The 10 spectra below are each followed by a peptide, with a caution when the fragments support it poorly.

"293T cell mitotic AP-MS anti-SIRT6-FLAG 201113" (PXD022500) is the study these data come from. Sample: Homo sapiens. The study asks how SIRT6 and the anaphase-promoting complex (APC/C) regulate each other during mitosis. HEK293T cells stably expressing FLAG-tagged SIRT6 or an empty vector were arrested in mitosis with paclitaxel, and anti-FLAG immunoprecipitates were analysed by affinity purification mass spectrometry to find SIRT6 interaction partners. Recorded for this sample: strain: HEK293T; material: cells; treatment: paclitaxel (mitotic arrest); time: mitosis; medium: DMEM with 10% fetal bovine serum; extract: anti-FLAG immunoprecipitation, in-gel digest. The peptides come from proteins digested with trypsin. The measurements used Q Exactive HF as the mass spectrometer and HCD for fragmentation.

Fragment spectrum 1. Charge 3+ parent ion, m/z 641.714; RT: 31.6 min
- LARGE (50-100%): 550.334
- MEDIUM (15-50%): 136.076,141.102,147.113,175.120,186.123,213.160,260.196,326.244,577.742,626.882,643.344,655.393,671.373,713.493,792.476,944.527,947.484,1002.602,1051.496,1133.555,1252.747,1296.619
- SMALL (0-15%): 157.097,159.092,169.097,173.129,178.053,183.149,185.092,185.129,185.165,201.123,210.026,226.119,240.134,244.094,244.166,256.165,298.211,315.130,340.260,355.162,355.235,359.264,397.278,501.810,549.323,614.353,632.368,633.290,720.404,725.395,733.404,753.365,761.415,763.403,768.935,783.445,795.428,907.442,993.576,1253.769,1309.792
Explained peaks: [(147.113, "y1 +K"), (260.196, "y2 +I"), (359.264, "y3 +V"), (713.493, "y7"), (626.882, "y13²⁺"), (671.373, "b6"), (733.404, "b15²⁺")]
Rank 1: K(+57.02)TVGVEPAADGKGVVVVIK (0.30); (+57.02)-KTVGVEPAADGKGVVVVIK (0.05)
The site of the modification is ambiguous.
Observed mass: 1922.120 Da

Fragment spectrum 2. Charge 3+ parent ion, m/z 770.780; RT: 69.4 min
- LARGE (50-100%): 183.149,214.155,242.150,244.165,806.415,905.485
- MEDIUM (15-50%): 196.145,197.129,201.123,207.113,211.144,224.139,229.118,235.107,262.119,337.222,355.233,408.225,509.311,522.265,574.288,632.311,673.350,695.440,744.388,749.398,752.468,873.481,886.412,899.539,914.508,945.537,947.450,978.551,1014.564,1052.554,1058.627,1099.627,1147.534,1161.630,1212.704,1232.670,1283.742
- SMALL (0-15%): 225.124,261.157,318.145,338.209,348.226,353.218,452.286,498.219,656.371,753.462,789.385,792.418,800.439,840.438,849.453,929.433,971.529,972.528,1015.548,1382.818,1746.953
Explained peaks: [(971.529, "y7"), (1099.627, "y8 +K"), (1212.704, "y9 +L"), (1283.742, "y10 +A"), (1382.818, "y11 +V"), (873.481, "y14²⁺ +FTD"), (978.551, "y16²⁺ +PI"), (242.150, "b2 +QL"), (355.233, "b3 +I"), (452.286, "b4 +P"), (224.139, "b2-H2O"), (225.124, "b2-NH3"), (337.222, "b3-H2O"), (338.209, "b3-NH3"), (214.155, "a2"), (574.288, "int PIFTD"), (673.350, "int PIFTDV"), (972.528, "y7 13C")]
Rank 1: QLIPIFTDVALKFEH(+57.02)QLIK (0.35); QLIPIFTDVALK(+57.02)FEHQLIK (0.25); QLIPIFTDVALKFE(+57.02)HQLIK (0.10)
The site of the modification is ambiguous.
Observed mass: 2309.318 Da

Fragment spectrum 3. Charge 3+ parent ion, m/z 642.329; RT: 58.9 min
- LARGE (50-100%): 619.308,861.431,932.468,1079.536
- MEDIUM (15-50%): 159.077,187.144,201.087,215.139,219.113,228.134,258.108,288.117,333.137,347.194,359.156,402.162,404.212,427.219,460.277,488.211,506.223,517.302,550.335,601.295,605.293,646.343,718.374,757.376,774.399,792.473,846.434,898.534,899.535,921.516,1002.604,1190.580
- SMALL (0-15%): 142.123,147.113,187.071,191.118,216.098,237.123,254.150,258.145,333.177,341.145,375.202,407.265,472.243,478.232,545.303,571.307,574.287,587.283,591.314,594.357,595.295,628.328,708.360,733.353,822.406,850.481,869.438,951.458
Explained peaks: [(147.113, "y1 +K"), (347.194, "y3 +AE"), (460.277, "y4 +L"), (646.343, "y5 +E(+57.02)"), (774.399, "y6 +Q"), (861.431, "y7 +S"), (932.468, "y8 +A"), (1079.536, "y9 +F"), (215.139, "b2 +IT"), (472.243, "b5 +GEA"), (619.308, "b6 +F"), (718.374, "b7 +V"), (846.434, "b8 +Q"), (258.145, "y2-H2O"), (628.328, "y5-H2O"), (757.376, "y6-NH3"), (595.295, "y10-H2O²⁺"), (254.150, "b3-H2O"), (601.295, "b6-H2O"), (187.144, "a2"), (591.314, "a6"), (159.077, "int TG"), (187.071, "int GE"), (191.118, "int AF-CO"), (201.087, "int EA"), (216.098, "int SQ"), (219.113, "int AF"), (228.134, "int VQ"), (258.108, "int GEA"), (288.117, "int TGE"), (359.156, "int TGEA"), (375.202, "int FVQ"), (402.162, "int SQE(+57.02)")]
Rank 1: ITGEAFVQFASQE(+57.02)LAEK (0.60); ITGEAFVQFASQELAE(+57.02)K (0.15)
The site of the modification is ambiguous.
Observed mass: 1923.965 Da

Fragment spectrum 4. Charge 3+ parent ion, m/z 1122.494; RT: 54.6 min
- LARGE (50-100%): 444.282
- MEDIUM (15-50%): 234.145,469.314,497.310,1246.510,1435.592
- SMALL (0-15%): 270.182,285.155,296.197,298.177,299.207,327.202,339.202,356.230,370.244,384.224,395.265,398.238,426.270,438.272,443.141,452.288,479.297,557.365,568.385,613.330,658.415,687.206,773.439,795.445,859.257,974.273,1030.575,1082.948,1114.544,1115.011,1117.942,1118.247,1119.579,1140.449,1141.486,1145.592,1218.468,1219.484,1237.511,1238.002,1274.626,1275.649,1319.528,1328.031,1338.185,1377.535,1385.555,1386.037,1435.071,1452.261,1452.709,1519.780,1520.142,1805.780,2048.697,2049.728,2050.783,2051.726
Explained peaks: [(234.145, "y2 +SK"), (444.282, "y4 +PL"), (557.365, "y5 +L"), (658.415, "y6 +T"), (773.439, "y7 +D"), (1030.575, "y9 +KE"), (1145.592, "y10 +D"), (1274.626, "y11 +E"), (1805.780, "y15"), (1082.948, "y18²⁺ +DED"), (1140.449, "y19²⁺ +D"), (1246.510, "y21²⁺ +PD"), (1328.031, "y22²⁺ +Y"), (1385.555, "y23²⁺ +D"), (1435.071, "y24²⁺ +V"), (1520.142, "y26²⁺ +GL"), (327.202, "b4"), (384.224, "b5 +G"), (497.310, "b6 +L"), (426.270, "y4-H2O"), (270.182, "y5-H2O²⁺"), (1237.511, "y21-H2O²⁺"), (1238.002, "y21-NH3²⁺"), (1319.528, "y22-NH3²⁺"), (479.297, "b6-H2O"), (299.207, "a4"), (356.230, "a5"), (469.314, "a6"), (298.177, "int PLS"), (443.141, "int PDDD"), (687.206, "int PDDDED")]
Rank 1: GGLVGLVDYPDDDEDDDED(+57.02)EDKEDTLPLSK (0.15); GGLVGLVDYPDDDEDDD(+57.02)EDEDKEDTLPLSK (0.15); GGLVGLVDYPDDDEDD(+57.02)DEDEDKEDTLPLSK (0.15); GGLVGLVDYPDDDEDDDE(+57.02)DEDKEDTLPLSK (0.15)
The site of the modification is ambiguous.
Observed mass: 3364.460 Da

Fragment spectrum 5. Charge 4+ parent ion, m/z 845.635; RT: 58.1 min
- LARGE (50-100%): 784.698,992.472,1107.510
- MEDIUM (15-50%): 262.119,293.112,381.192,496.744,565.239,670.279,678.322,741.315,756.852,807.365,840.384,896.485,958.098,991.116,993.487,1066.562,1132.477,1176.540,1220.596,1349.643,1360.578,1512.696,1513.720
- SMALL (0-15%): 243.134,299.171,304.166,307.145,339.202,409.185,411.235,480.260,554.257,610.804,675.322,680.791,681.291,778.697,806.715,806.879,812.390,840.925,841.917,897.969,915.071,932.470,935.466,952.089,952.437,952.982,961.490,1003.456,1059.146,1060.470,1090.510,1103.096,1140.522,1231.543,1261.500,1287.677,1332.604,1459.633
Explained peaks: [(304.166, "y2 +ER"), (565.239, "y4 +C(+71.04)S"), (678.322, "y5 +L"), (807.365, "y6 +E"), (935.466, "y7 +K"), (992.472, "y8 +G"), (496.744, "y8²⁺"), (1107.510, "y9 +D"), (554.257, "y9²⁺"), (1220.596, "y10 +L"), (610.804, "y10²⁺"), (1349.643, "y11 +E"), (675.322, "y11²⁺"), (1512.696, "y12 +Y"), (756.852, "y12²⁺"), (841.917, "y14²⁺ +AV"), (1176.540, "y20²⁺"), (784.698, "y20³⁺"), (915.071, "y23³⁺ +FED"), (958.098, "y24³⁺ +E"), (991.116, "y25³⁺ +V"), (1059.146, "y27³⁺ +GF"), (262.119, "b3 +GFG"), (409.185, "b4 +F"), (1332.604, "y11-NH3"), (381.192, "a4"), (243.134, "int EL"), (293.112, "int YE"), (670.279, "int PRDADD")]
Rank 1: GFGFVEFEDPRDADDAVYELDGKELC(+71.04)SER (0.70)
Observed mass: 3378.511 Da

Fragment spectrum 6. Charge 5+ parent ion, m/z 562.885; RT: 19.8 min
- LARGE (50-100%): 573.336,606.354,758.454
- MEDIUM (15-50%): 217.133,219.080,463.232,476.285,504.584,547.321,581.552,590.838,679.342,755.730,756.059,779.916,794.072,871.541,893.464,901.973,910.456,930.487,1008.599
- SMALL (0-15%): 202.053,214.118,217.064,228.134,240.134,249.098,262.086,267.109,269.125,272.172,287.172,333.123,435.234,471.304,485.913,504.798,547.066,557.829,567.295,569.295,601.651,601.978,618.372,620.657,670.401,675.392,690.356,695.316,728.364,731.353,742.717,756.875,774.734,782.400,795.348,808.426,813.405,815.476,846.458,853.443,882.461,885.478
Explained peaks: none made
Rank 1: not identified
Observed mass: 2809.389 Da

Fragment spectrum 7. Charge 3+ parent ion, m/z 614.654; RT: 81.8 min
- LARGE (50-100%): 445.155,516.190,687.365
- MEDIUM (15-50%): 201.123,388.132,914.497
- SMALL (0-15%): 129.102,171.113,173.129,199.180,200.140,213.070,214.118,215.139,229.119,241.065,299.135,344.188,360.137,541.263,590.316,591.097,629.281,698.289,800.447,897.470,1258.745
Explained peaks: [(590.316, "y5"), (687.365, "y6 +P"), (344.188, "y6²⁺"), (800.447, "y7 +L"), (914.497, "y8 +N"), (241.065, "b2 +C(+39.99)P"), (388.132, "b3 +F"), (445.155, "b4 +G"), (516.190, "b5 +A"), (629.281, "b6 +L"), (129.102, "y1-H2O"), (897.470, "y8-NH3"), (698.289, "b7-H2O"), (213.070, "a2"), (360.137, "a3"), (173.129, "int LS-CO"), (201.123, "int LS"), (214.118, "int VN"), (299.135, "int PSN"), (541.263, "int PSNLE")]
Rank 1: C(+39.99)PFGALSIVNLPSNLEK (0.75)
Observed mass: 1840.940 Da

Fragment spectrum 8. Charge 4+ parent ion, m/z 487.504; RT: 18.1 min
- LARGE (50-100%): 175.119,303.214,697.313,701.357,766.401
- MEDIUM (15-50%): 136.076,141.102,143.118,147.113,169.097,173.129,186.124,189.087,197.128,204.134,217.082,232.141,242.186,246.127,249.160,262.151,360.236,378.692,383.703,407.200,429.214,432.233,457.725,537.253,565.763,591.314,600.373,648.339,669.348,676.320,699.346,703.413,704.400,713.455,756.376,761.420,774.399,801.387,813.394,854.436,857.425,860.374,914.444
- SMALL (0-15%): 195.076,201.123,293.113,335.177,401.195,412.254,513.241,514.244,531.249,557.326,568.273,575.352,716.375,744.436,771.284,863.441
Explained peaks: [(175.119, "y1 +R"), (303.214, "y2 +K"), (756.376, "y6"), (378.692, "y6²⁺"), (813.394, "y7 +G"), (407.200, "y7²⁺"), (914.444, "y8 +T"), (457.725, "y8²⁺"), (565.763, "y10²⁺ +SE"), (591.314, "b5"), (704.400, "b6 +L"), (513.241, "y9-H2O²⁺"), (141.102, "b3-H2O²⁺"), (143.118, "a2"), (136.076, "imm(Y)")]
Rank 1: GLKYELISETGGSH(+57.02)DKR (0.40); GLKYELISETGGSHD(+57.02)KR (0.15); GLKYELISETGGSHDK(+57.02)R (0.15)
The site of the modification is ambiguous.
Observed mass: 1945.987 Da

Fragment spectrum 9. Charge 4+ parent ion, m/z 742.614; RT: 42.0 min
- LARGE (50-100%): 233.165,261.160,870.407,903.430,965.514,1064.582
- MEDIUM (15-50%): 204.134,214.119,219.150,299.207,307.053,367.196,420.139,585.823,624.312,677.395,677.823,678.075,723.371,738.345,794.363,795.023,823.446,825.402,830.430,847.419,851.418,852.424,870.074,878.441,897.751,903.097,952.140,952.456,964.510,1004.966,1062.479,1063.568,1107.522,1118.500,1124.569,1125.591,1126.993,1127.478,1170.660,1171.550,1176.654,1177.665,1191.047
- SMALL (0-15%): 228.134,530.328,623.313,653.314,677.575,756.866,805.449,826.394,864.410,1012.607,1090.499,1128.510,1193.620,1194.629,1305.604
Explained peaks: [(204.134, "y2 +GK"), (367.196, "y3 +Y"), (756.866, "y11²⁺"), (1004.966, "y15²⁺"), (1062.479, "y16²⁺ +D"), (1126.993, "y17²⁺ +E"), (1191.047, "y18²⁺ +K"), (794.363, "y18³⁺"), (870.074, "y21³⁺ +GGI"), (903.097, "y22³⁺ +V"), (677.575, "y22⁴⁺"), (261.160, "b2 +IF"), (825.402, "b14²⁺"), (1118.500, "y17-NH3²⁺"), (233.165, "a2"), (738.345, "p-NH3⁴⁺"), (214.119, "int VGG"), (228.134, "int GGI"), (299.207, "int GIK"), (677.823, "y22⁴⁺ 13C"), (678.075, "y22⁴⁺ 13C2"), (870.407, "y21³⁺ 13C"), (903.430, "y22³⁺ 13C")]
Rank 1: IFVGGIKEDTEEHH(+57.02)LRDYFEQYGK (0.20); IFVGGIKEDTEEHHLRD(+57.02)YFEQYGK (0.10); IFVGGIKEDTEEHHLRDYFE(+57.02)QYGK (0.05)
The site of the modification is ambiguous.
Observed mass: 2966.427 Da

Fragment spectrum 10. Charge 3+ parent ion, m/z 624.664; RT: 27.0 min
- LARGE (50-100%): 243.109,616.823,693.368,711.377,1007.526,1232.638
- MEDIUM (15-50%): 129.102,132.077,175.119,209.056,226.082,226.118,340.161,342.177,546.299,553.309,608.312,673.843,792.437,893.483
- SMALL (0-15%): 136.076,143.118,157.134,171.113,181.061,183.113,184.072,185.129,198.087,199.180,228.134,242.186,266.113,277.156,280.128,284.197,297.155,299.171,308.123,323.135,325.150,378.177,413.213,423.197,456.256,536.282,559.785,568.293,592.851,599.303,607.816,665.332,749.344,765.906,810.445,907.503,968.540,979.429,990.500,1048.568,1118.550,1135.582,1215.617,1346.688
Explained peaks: [(175.119, "y1 +R"), (546.299, "y4 +DAK(+57.02)"), (693.368, "y5 +F"), (792.437, "y6 +V"), (893.483, "y7 +T"), (1007.526, "y8 +N"), (1135.582, "y9 +Q"), (568.293, "y9²⁺"), (1232.638, "y10 +P"), (616.823, "y10²⁺"), (1346.688, "y11 +N"), (673.843, "y11²⁺"), (765.906, "y13²⁺ +AL"), (243.109, "b2 +NQ"), (342.177, "b3 +V"), (413.213, "b4 +A"), (990.500, "y8-NH3"), (1118.550, "y9-NH3"), (559.785, "y9-NH3²⁺"), (1215.617, "y10-NH3"), (607.816, "y10-H2O²⁺"), (608.312, "y10-NH3²⁺"), (665.332, "y11-NH3²⁺"), (226.082, "b2-NH3"), (325.150, "b3-NH3"), (143.118, "int VA-CO"), (157.134, "int AL-CO"), (171.113, "int VA"), (185.129, "int AL"), (226.118, "int PQ"), (228.134, "int QV"), (284.197, "int VAL"), (299.171, "int QVA"), (340.161, "int NPQ")]
Rank 1: NQVALNPQNTVFDAK(+57.02)R (0.50); NQVALNPQNTVFD(+57.02)AKR (0.25)
The site of the modification is ambiguous.
Observed mass: 1870.970 Da